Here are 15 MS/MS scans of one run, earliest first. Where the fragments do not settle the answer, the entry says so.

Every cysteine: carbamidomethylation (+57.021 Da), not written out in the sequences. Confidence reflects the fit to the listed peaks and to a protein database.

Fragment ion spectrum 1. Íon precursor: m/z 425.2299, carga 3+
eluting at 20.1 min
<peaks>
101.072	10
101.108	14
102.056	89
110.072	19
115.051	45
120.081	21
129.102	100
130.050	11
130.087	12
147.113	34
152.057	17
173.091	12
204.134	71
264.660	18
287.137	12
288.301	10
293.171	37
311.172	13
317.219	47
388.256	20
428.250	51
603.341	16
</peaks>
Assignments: no assignments
Top hit: unassigned

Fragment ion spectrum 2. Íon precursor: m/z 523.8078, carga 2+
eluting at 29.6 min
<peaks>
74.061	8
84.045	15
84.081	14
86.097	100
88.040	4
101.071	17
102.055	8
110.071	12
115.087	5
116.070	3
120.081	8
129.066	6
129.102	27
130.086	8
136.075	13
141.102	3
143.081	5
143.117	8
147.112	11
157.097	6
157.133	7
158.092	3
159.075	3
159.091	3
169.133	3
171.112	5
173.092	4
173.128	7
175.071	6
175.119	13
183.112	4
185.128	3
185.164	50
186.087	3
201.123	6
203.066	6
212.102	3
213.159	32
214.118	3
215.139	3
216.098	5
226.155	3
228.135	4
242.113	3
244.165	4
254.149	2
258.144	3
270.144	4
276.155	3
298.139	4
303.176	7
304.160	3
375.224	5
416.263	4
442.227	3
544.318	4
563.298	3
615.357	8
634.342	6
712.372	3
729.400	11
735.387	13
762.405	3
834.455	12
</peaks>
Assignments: no assignments
Top hit: none found

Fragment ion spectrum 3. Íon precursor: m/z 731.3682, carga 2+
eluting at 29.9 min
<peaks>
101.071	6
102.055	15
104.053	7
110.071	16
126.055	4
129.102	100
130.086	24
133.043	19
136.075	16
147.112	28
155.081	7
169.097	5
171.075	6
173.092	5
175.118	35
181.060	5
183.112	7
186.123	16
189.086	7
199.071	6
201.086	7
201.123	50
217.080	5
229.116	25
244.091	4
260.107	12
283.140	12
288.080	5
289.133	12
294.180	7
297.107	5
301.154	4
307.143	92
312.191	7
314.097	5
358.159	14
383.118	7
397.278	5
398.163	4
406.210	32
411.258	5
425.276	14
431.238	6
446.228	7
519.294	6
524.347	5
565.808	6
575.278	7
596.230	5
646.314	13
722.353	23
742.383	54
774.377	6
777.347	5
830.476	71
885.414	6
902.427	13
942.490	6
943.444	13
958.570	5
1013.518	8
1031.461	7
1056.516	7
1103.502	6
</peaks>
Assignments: 129.102 y1-H2O; 406.210 y3; 147.112 y1; 130.086 y1-NH3; 722.353 parent-H2O^2; 133.043 Imm-C(cam); 102.055 Imm-E; 1056.516 b10; 519.294 y4
Top hit: KVLDDDAEGLCVK (low)

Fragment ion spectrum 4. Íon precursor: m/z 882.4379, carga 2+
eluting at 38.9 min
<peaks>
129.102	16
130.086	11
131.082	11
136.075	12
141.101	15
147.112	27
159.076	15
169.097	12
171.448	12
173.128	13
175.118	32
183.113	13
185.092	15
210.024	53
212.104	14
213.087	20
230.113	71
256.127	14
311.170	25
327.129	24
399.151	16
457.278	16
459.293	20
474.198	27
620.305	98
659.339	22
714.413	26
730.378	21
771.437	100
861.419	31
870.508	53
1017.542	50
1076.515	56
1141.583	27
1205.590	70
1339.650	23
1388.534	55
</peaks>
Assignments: 771.437 y9; 1205.590 y13; 870.508 y10; 1017.542 y11; 147.112 y1; 714.413 y8; 311.170 b3-H2O; 459.293 y5; 129.102 y1-H2O; 256.127 int. PSA; 173.128 a2; 183.113 b2-H2O; 130.086 y1-NH3
Top hit: VTQTEGMM[Oxidation]VGPSAGAAIK (fairly high)
Molecular formula: C73H126N20O26S2 | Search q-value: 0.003 | Order not fixed by the main ion series: V1-E5, G6-M7, P11-A13, G14-I17

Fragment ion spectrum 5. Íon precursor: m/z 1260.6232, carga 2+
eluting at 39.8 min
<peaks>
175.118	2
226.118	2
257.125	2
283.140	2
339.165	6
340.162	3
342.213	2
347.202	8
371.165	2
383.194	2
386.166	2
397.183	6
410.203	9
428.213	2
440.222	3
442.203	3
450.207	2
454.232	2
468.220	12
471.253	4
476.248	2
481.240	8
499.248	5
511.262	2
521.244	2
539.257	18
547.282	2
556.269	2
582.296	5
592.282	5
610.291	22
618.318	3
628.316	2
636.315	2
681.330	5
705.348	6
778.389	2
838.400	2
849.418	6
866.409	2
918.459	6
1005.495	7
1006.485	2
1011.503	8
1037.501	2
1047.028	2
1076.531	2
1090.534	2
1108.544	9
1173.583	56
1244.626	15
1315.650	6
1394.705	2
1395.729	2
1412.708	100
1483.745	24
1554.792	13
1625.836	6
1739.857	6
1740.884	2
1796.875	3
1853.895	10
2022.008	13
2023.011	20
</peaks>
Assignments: no assignments
Top hit: unassigned

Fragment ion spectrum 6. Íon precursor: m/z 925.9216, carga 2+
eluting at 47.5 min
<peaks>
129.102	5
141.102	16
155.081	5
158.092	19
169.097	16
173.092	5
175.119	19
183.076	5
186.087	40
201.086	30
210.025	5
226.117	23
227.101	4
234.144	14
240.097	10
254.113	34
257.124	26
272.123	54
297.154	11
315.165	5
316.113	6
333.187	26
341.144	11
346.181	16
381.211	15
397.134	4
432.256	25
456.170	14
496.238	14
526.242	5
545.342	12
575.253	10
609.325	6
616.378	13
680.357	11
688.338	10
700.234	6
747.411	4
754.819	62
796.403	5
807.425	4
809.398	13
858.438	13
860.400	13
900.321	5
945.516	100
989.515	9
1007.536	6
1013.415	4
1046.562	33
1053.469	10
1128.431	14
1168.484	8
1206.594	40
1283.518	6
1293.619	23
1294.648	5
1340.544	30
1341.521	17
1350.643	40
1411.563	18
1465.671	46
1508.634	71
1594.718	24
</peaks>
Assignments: 945.516 y9; 272.123 int. AAE; 1465.671 y14; 186.087 b2; 1206.594 y11; 1350.643 y13; 254.113 int. AAE-H2O; 1046.562 y10; 201.086 int. AE; 333.187 y3; 257.124 b3; 432.256 y4; 1594.718 y15; 1293.619 y12; 158.092 a2; 175.119 y1; 616.378 y6; 545.342 y5; 240.097 b3-NH3; 316.113 int. AED; 173.092 int. AE-CO; 183.076 int. AE-H2O; 747.411 y7
Top hit: NAAEDGSCTPTMAIVSAR (high)
Molecular formula: C73H123N23O29S2 | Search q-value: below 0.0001 | Order not fixed by the main ion series: N1-A2, P10-T11, S16-A17

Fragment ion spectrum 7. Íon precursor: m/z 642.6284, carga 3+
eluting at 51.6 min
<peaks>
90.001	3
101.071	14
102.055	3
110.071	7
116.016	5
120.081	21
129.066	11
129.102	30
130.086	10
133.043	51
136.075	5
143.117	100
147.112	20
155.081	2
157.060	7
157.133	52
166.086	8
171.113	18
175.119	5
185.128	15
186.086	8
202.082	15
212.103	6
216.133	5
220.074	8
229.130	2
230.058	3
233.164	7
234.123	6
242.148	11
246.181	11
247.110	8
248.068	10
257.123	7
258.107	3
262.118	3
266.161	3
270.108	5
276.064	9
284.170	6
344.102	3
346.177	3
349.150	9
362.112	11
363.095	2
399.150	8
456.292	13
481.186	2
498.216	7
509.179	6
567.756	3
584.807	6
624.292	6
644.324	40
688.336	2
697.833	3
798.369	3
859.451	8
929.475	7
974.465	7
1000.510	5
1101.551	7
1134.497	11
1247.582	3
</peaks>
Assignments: no assignments
Top hit: unknown

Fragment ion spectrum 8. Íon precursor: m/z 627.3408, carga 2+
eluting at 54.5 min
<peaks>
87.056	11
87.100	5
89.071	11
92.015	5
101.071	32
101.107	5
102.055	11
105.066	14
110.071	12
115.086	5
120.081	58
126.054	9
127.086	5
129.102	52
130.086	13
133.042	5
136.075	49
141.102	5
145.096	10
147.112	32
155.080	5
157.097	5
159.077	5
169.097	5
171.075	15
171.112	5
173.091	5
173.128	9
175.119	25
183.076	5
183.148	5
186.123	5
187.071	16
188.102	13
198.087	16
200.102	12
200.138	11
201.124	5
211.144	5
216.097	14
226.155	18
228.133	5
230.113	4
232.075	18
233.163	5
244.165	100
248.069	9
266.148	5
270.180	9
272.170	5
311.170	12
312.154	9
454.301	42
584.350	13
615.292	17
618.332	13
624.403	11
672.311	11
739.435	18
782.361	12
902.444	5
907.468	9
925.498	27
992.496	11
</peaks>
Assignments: no assignments
Top hit: not identified

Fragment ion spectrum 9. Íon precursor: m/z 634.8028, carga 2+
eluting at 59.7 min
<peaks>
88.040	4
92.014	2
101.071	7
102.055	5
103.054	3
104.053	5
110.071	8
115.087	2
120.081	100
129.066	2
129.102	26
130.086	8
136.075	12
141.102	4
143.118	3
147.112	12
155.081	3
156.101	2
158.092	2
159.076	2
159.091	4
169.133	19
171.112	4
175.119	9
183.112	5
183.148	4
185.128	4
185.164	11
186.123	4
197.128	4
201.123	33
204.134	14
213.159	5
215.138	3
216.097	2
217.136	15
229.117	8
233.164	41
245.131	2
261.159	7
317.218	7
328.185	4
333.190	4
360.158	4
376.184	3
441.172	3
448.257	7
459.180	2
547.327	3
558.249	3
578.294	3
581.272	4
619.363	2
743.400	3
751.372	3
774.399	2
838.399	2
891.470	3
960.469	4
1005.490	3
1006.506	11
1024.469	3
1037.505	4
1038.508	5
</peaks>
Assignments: 129.102 y1-H2O; 217.136 a2; 147.112 y1; 130.086 y1-NH3; 104.053 Imm-M; 88.040 Imm-D; 360.158 b3; 159.091 Imm-W; 581.272 y4; 960.469 y9-CH4SO; 333.190 y2; 1024.469 y9; 751.372 y6; 245.131 b2; 838.399 y7
Top hit: LMDASGITM[Oxidation]WK (fairly high)
Molecular formula: C55H89N13O17S2 | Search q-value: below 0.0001 | Order not fixed by the main ion series: L1-M2, G6-I7, T8-M9

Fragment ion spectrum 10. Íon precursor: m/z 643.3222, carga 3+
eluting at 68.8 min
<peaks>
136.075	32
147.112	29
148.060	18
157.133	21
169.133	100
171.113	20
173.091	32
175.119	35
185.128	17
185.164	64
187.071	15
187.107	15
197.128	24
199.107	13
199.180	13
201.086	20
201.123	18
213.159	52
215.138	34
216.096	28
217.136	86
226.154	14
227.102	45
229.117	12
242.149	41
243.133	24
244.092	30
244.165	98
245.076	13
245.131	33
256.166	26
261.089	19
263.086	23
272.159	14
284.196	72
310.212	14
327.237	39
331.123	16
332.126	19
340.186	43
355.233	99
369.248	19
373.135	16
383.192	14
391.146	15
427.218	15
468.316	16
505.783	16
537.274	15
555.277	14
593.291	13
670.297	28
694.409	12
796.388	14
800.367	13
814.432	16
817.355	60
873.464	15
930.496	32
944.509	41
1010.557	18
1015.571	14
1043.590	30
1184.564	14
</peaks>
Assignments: 244.165 y2; 217.136 a2; 245.131 b2; 147.112 y1; 226.154 y2-H2O; 1184.564 y10; 796.388 y7; 555.277 y5-NH3
Top hit: IMEALSVLQM[Oxidation]HSDNVPK (fairly high)
Molecular formula: C82H138N22O27S2 | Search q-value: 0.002 | Order not fixed by the main ion series: I1-M2, E3-V7, L8-M10, H11-V15

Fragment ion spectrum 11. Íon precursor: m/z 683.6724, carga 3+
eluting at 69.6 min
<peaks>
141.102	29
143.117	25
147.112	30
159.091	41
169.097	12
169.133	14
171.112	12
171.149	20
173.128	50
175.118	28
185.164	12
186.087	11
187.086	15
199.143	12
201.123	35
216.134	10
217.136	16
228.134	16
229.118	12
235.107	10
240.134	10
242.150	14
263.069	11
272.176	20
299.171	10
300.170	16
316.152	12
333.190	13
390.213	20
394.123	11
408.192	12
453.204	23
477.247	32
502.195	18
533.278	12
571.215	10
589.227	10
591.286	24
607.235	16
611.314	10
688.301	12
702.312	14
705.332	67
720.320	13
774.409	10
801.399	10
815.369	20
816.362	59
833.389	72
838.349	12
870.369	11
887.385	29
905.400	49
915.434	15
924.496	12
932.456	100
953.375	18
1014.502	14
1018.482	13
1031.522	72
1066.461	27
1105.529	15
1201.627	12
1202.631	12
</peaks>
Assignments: no assignments
Top hit: no reliable match

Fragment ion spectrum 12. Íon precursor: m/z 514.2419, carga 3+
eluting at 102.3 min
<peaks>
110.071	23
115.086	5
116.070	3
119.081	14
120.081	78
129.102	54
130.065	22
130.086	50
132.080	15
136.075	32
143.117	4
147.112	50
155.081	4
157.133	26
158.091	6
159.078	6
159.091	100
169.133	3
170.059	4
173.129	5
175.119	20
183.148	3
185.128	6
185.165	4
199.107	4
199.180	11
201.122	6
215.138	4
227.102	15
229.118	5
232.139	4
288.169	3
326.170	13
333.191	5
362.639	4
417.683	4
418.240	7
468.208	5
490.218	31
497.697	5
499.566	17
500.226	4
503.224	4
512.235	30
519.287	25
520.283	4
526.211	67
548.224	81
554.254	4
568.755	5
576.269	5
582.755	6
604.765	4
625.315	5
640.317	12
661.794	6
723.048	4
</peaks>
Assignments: no assignments
Top hit: no reliable match

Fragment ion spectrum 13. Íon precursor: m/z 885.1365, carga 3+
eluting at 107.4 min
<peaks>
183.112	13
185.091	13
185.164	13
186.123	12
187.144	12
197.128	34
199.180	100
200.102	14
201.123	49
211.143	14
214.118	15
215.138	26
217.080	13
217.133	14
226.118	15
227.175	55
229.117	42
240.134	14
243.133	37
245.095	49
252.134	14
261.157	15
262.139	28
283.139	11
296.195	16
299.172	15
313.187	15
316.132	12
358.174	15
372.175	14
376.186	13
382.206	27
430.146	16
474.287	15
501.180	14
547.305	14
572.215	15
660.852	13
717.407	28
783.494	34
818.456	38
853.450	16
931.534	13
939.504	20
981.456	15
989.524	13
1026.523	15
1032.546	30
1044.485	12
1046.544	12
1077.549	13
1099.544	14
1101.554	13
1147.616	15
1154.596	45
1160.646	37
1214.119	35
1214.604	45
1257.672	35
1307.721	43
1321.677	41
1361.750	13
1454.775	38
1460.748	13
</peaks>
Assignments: no assignments
Top hit: unknown

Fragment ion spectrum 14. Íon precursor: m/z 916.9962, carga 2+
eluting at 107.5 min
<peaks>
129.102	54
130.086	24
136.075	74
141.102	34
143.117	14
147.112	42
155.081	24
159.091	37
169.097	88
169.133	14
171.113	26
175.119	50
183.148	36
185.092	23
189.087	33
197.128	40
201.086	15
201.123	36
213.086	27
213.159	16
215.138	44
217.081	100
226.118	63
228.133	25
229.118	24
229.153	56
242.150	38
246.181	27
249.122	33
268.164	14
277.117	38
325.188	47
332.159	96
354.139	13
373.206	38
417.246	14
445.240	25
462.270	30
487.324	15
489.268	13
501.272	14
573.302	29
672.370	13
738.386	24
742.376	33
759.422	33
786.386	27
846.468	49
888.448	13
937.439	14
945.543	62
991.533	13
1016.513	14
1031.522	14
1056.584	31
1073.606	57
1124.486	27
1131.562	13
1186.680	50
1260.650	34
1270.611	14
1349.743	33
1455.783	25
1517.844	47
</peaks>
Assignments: 217.081 b2; 332.159 int. PAY; 136.075 Imm-Y; 945.543 y9; 1073.606 y10; 229.153 y2-NH3; 129.102 y1-H2O; 1186.680 y11; 846.468 y8; 1517.844 y14; 147.112 y1; 242.150 int. IAG; 742.376 b7-H2O; 759.422 y14^2; 189.087 a2; 1349.743 y12; 1056.584 y10-NH3; 573.302 int. PAYLQ; 246.181 y2; 130.086 y1-NH3; 487.324 y5; 268.164 int. VPA; 672.370 int. PAYLQV; 888.448 b8
Top hit: SEVPAYLQVMDIAGLVK (high)
Molecular formula: C83H137N19O25S | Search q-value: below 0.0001 | Order not fixed by the main ion series: S1-E2, P4-A5, M10-I12, A13-L15

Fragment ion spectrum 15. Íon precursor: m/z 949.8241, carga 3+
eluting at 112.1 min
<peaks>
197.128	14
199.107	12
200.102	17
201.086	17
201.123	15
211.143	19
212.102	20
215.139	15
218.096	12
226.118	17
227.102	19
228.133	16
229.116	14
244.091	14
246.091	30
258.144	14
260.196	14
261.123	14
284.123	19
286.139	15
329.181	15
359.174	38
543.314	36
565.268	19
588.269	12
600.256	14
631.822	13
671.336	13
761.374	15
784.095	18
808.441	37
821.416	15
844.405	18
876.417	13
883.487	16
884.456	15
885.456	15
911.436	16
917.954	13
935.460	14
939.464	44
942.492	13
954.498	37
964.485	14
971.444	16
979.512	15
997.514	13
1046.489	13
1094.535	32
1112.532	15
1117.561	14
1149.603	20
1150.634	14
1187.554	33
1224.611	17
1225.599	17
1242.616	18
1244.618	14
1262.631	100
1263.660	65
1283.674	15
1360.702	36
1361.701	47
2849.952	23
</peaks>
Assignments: 1262.631 y12; 1361.701 y13; 359.174 b3; 808.441 y7; 543.314 y5-NH3; 1094.535 y10; 246.091 b2; 284.123 int. PAD; 844.405 b9; 1242.616 b13; 1224.611 b13-H2O; 1225.599 b13-NH3; 200.102 int. GAA; 979.512 y9; 286.139 int. ADV; 329.181 int. ISGA; 1244.618 y12-H2O; 258.144 y2-NH3; 244.091 int. ADG; 631.822 y12^2; 218.096 a2
Top hit: NMISGAAQADVALLMVPADGNFTTAIQK (fairly high)
Molecular formula: C123H203N33O40S2 | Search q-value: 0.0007 | Order not fixed by the main ion series: N1-M2, S4-A9, D10-L13, L14-M15, P17-A18, G20-N21, F22-K28

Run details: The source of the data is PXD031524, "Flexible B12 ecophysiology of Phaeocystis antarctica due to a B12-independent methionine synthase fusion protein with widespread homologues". The biological material was derived from Phaeocystis antarctica. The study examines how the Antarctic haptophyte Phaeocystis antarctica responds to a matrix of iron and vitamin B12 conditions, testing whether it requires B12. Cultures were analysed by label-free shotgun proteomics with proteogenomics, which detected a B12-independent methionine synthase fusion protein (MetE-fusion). Enzyme used for proteolysis: trypsin. The measurements were made on Q Exactive.